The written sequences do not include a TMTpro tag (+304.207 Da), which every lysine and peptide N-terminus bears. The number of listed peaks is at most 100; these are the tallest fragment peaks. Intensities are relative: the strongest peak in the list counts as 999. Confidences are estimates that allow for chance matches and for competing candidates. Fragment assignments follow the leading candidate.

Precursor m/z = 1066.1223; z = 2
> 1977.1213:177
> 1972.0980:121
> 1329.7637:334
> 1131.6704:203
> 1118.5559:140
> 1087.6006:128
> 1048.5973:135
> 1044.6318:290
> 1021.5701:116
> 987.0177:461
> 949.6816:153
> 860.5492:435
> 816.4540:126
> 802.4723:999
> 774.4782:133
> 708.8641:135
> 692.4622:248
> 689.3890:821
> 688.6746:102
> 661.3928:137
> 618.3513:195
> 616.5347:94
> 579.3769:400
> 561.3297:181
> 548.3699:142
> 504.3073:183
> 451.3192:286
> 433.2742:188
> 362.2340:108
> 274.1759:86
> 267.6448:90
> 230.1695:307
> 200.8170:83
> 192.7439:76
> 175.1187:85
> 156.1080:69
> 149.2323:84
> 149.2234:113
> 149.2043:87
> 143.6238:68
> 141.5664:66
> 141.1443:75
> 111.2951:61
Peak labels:
451.3192 y1 +K
579.3769 y3 +GA
692.4622 y4 +L
860.5492 y6 +PA
1044.6318 y8 +PS
1131.6704 y9 +S
1329.7637 y11 +PT
362.2340 b1 +G
433.2742 b2 +A
504.3073 b3 +A
561.3297 b4 +G
618.3513 b5 +G
689.3890 b6 +A
802.4723 b7 +L
1087.6006 b10 +PTS
661.3928 a6
774.4782 a7
Candidate: GAAGGALPTSPSPALGAK (99%)
Molecular formula: C82[13C]14H161N21[15N]4O28 | Precursor error: +0.3 ppm | Bonds covered: 13 of 17 | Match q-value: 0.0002 | Measured neutral mass: 2130.230 Da | Order not fixed by the main ion series: P8-T9, P11-S12, P13-A14, G16-A17

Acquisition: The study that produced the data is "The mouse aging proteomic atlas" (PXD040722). The sample was sourced from Mus musculus. Protease: trypsin. Acquisition was done on Orbitrap Fusion Lumos.